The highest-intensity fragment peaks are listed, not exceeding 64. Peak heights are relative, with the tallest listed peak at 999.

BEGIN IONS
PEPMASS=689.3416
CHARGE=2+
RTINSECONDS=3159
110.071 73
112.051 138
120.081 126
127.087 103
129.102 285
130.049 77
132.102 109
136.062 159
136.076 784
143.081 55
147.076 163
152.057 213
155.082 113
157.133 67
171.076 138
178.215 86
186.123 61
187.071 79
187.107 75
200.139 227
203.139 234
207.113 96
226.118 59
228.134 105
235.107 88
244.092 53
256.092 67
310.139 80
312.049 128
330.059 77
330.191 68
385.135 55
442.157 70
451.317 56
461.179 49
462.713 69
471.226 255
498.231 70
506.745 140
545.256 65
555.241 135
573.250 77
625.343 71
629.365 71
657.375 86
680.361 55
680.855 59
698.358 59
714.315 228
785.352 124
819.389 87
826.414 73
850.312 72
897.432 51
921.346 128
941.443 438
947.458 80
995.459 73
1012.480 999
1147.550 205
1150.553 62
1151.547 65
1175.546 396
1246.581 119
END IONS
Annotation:
y1 +I	132.102
y2 +A	203.139
y10	1150.553
b2 +NI	228.134
b6	698.358
b7 +Q	826.414
b8 +D	941.443
b8++	471.226
b9 +A	1012.480
b9++	506.745
b10 +Y	1175.546
b11 +A	1246.581
b8-NH3++	462.713
b9-NH3	995.459
b9-NH3++	498.231
a2	200.139
a10	1147.550
DA internal	187.071
AY-CO internal	207.113
AY internal	235.107
NE internal	244.092
imm Y	136.076
y10 13C	1151.547
Best match: NIARNEQDAYAI
ID confidence: confident
Modifications: none
Elemental formula: C58H92N18O21
Backbone bonds with an ion: 7 of 11
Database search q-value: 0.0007
Order not shown by the fragments: N1-I2, A3-E6

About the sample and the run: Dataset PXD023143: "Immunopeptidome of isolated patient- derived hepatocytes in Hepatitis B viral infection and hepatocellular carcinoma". The sample was sourced from Homo sapiens. The sample: extract: HLA-I bound peptides (immunoprecipitation). Digestion: none; peptides measured without protease treatment. Setup: Orbitrap Fusion Lumos, HCD.